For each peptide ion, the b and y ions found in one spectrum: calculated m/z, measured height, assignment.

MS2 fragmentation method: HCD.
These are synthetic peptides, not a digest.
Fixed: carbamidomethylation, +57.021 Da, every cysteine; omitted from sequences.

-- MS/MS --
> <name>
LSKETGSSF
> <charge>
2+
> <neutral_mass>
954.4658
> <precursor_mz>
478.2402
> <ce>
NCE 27
               M/Z Relative intensity         Annotation
========================================================
           166.086                100                 y1
           253.118                 58                 y2
           842.389                 52                 y8
           755.357                 36                 y7
           790.394                 24                 b8
           703.362                 19                 b7
           201.123                 18                 b2
           559.309                  8                 b5
           458.261                  7                 b4
           616.330                  7                 b6
           395.701                  5               b8^2
           498.219                  5                 y5
           329.218                  3                 b3
           340.150                  3                 y3
           397.172                  3                 y4
           352.185                  2               b7^2
           627.262                  2                 y6

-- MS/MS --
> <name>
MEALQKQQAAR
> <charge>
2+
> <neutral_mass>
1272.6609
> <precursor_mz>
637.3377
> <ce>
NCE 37
               M/Z Relative intensity         Annotation
========================================================
           332.127                100                 b3
           261.090                 96                 b2
           829.464                 88                 y7
           701.405                 84                 y6
           573.310                 62                 y5
          1013.585                 43                 y9
           942.548                 32                 y8
           175.119                 24                 y1
           445.252                 22                 y4
           507.296                 16               y9^2
           317.193                 13                 y3
          1142.628                 10                y10
           471.778                  9               y8^2
           571.817                  9              y10^2
           246.156                  8                 y2
           351.206                  6               y6^2
           415.236                  5               y7^2

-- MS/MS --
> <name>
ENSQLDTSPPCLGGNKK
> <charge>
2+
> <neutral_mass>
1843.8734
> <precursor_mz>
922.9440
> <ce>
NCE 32
               M/Z Relative intensity         Annotation
========================================================
           970.514                100                 y9
          1273.620                 30                y12
          1057.546                 27                y10
          1158.594                 22                y11
           503.294                 18                 y5
           873.461                 16                 y8
          1386.705                 16                y13
           459.183                  9                 b4
           244.093                  7                 b2
           616.378                  7                 y6
           801.401                  7              y15^2
           485.761                  6               y9^2
           776.408                  6                 y7
           331.125                  5                 b3
           446.272                  5                 y4
           572.267                  5                 b5
           147.113                  3                 y1
           275.208                  3                 y2
           693.856                  3              y13^2
           875.374                  3                 b8
           389.251                  2                 y3
           687.294                  2                 b6
          1601.795                  2                y15
           757.885                  1              y14^2

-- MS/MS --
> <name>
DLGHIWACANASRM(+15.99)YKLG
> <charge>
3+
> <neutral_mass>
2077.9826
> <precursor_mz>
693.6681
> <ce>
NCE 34
               M/Z Relative intensity         Annotation
========================================================
           423.199                100                 b4
           536.283                 40                 b5
           189.123                 37                 y2
           772.361                 20              y13^2
           793.399                 19                 b7
           229.118                 14                 b2
           722.362                 13                 b6
           317.218                 11                 y3
           679.321                  9              y12^2
           828.903                  8              y14^2
           397.203                  7               b7^2
           643.803                  7              y11^2
           800.361                  7              b14^2
           726.844                  6              b13^2
           477.219                  5               b8^2
           881.893                  5              b15^2
           953.430                  5                 b8
           870.450                  4                 y7
          1024.467                  4                 b9
          1055.530                  4                 y9
           212.103                  3               b4^2
           286.140                  3                 b3
           512.737                  3               b9^2
           605.277                  3              b11^2
           925.943                  3              y16^2
           941.487                  3                 y8
           945.941                  3              b16^2
          1126.567                  3                y10
           361.685                  2               b6^2
           471.247                  2               y8^2
           480.282                  2                 y4
           783.418                  2                 y6
          1357.635                  2                y12
           528.269                  1               y9^2
           569.759                  1              b10^2
           897.432                  1              y15^2
          1286.598                  1                y11

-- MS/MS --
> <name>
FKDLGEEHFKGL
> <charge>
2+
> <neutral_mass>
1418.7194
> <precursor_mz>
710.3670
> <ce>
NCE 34
               M/Z Relative intensity         Annotation
========================================================
          1144.563                100                y10
           956.447                 83                 b8
           276.171                 73                 b2
           391.198                 60                 b3
           916.452                 58                 y8
           317.218                 42                 y3
          1029.536                 37                 y9
           636.833                 36              y11^2
           601.346                 30                 y5
           464.287                 23                 y4
           616.309                 22              b10^2
           132.102                 17                 y1
          1103.516                 16                 b9
           504.282                 13                 b4
           819.388                 13                 b7
           730.388                 11                 y6
           478.727                  9               b8^2
           552.261                  8               b9^2

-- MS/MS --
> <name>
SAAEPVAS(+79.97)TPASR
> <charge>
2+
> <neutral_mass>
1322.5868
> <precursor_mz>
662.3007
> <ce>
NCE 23
               M/Z Relative intensity         Annotation
========================================================
           965.445                100                 y9
           483.226                 83               y9^2
           359.156                 49                 b4
           230.114                 19                 b3
           547.748                 13              y10^2
           583.266                 12              y11^2
           430.241                  9                 y4
           698.287                  9                 y6
           769.324                  9                 y7
           159.076                  6                 b2
           555.277                  6                 b6
           626.314                  6                 b7
           531.289                  4                 y5
           456.209                  2                 b5
          1094.488                  2                y10
           175.119                  1                 y1
           262.151                  1                 y2
          1165.525                  1                y11

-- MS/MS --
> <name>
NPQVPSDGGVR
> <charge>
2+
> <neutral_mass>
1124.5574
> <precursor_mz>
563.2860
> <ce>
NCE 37
               M/Z Relative intensity         Annotation
========================================================
           687.342                100                 y7
           388.230                 27                 y4
           340.162                 26                 b3
           786.410                 23                 y8
           175.119                  8                 y1
           344.175                  8               y7^2
           212.103                  6                 b2
           914.469                  6                 y9
           590.289                  5                 y6
           503.257                  3                 y5
           439.230                  2                 b4

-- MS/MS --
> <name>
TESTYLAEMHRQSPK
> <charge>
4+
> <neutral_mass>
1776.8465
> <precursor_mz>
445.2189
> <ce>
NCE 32
               M/Z Relative intensity         Annotation
========================================================
           542.272                100               y9^2
           598.814                 40              y10^2
           231.098                 27                 b2
           442.232                 26               y7^2
           506.753                 24               y8^2
           244.166                 23                 y2
           680.346                 18              y11^2
           752.416                 10                 y6
           376.712                  9               y6^2
           615.357                  8                 y5
           147.113                  7                 y1
           318.130                  6                 b3
           883.457                  6                 y7
           331.198                  4                 y3
           419.177                  4                 b4
           582.241                  4                 b5
           730.869                  3              y12^2
          1012.499                  3                 y8
          1083.536                  3                 y9
           361.850                  2               y9^3
           459.256                  2                 y4

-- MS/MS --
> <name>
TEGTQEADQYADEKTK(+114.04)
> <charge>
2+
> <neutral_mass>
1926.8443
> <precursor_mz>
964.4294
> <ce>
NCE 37
               M/Z Relative intensity         Annotation
========================================================
           805.405                100                 y6
           231.098                 93                 b2
           490.298                 77                 y3
           734.368                 67                 y5
           619.341                 66                 y4
           968.468                 66                 y7
          1211.554                 55                 y9
           288.119                 43                 b3
          1282.591                 42                y10
          1411.634                 29                y11
          1096.527                 23                 y8
           389.167                 22                 b4

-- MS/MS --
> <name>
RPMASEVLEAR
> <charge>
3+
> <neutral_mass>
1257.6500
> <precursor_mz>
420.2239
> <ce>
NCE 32
               M/Z Relative intensity         Annotation
========================================================
           672.313                100                 b6
           488.283                 92                 y4
           375.199                 64                 y3
           246.156                 55                 y2
           587.351                 30                 y5
           175.119                 21                 y1
           456.239                 21                 b4
           771.382                 20                 b7
           543.271                 18                 b5
           385.202                 11                 b3
           254.161                  8                 b2
           244.645                  5               y4^2
           716.394                  5                 y6
           193.104                  2               b3^2
           386.195                  2               b7^2
           803.426                  2                 y7
           884.466                  2                 b8

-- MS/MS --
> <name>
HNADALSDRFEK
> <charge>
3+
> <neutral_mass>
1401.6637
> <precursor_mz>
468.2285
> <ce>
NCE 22
               M/Z Relative intensity         Annotation
========================================================
           633.310                100              y11^2
           628.786                 67              b11^2
           483.256                 33               y8^2
           509.210                 33                 b5